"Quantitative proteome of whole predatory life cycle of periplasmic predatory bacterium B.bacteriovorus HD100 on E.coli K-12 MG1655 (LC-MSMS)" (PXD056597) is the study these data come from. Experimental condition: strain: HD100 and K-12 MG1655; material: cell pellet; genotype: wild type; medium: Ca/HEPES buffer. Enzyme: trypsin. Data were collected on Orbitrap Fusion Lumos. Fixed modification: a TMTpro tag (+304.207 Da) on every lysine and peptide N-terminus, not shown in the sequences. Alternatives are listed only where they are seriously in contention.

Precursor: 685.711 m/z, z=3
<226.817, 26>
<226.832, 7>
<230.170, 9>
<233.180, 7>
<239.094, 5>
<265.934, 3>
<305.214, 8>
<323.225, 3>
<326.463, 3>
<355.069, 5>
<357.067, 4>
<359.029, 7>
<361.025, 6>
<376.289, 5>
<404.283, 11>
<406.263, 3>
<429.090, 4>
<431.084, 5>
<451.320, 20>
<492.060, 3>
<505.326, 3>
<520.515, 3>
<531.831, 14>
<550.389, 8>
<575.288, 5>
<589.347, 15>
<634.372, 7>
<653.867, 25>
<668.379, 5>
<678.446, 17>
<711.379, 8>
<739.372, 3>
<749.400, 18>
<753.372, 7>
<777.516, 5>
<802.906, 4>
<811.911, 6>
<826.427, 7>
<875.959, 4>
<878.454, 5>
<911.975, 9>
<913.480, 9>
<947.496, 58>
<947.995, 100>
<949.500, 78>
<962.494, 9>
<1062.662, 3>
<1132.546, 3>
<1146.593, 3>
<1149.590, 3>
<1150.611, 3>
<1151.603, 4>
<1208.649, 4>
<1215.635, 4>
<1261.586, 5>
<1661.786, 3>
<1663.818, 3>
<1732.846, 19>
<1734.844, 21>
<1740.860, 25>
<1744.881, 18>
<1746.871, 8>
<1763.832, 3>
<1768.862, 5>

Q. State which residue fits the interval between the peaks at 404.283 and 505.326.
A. gap=101.043; residue=threonine (T); residue mass=101.048

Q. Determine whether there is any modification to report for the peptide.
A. No, none.

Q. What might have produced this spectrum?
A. VTEDEDREVGAVK
Conf.: confident, 99%

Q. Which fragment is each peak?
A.
tag ion	305.214
a1	376.289
b1	404.283
y1	451.320
b2	505.326
y7^2	531.831
y2	550.389
b7^2	575.288
y8^2	589.347
b3	634.372
y9^2	653.867
y4	678.446
y10^2	711.379
b4	749.400
b11^2	753.372
y5	777.516
b12^2	802.906
y12^2	826.427
y7	1062.662
b7-17	1132.546
b8-17	1261.586

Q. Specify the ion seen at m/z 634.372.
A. It is b3 at m/z 634.372: the first 3 residues (VTE), charge 1+.